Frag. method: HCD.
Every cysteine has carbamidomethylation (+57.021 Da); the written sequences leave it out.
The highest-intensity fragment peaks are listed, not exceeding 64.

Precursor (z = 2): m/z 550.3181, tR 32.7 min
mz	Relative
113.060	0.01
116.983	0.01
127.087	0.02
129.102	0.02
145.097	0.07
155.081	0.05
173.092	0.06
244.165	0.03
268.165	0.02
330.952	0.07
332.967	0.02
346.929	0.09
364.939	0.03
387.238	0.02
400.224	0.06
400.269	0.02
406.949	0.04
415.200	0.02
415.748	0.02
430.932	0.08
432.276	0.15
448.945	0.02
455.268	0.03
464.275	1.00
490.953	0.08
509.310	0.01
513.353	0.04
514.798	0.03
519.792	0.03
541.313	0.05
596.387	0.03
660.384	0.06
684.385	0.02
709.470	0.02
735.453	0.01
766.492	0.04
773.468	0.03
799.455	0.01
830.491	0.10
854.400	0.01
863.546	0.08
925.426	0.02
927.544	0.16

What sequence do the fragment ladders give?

For precursor m/z 550.3181 and charge 2+: neutral mass 1098.622 Da.

For the y series, read from the C-terminus and start from water plus a proton (19.018):
y2 244.165: +225.147 = possibly K + P
y3 400.269: +156.104 = R
y4 513.353: +113.084 = L/I
y5 660.384: +147.031 = M(+15.99)
y6 773.468: +113.084 = L/I
y7 830.491: +57.023 = G
y8 927.544: +97.053 = P
MH+ exceeds the last y ion by 172.08, corresponding to possibly A + T

Together the steps give <172.08>PGLM[Oxidation]LR<225.147>, with each open stretch written as its mass. L = Leu or Ile.

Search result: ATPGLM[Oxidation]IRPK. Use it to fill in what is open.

AT weighs 172.085, for the gap of 172.08.
PK weighs 225.148, for the gap of 225.147.
Its calculated mass is 1098.622 Da, and the precursor gives 1098.622.

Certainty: 0.99
Peak annotations:
- 129.102: y1-H2O
- 145.097: a2
- 155.081: b2-H2O
- 173.092: b2
- 244.165: y2
- 268.165: int PGL
- 387.238: y6²⁺
- 400.269: y3
- 415.200: int PGLM[Oxidation]
- 415.748: y7²⁺
- 432.276: y8-CH4SO²⁺
- 464.275: y8²⁺
- 513.353: y4
- 514.798: y9²⁺
- 541.313: parent-H2O²⁺
- 596.387: y5-CH4SO
- 660.384: y5
- 684.385: int PGLM[Oxidation]IR
- 709.470: y6-CH4SO
- 766.492: y7-CH4SO
- 773.468: y6
- 830.491: y7
- 863.546: y8-CH4SO
- 927.544: y8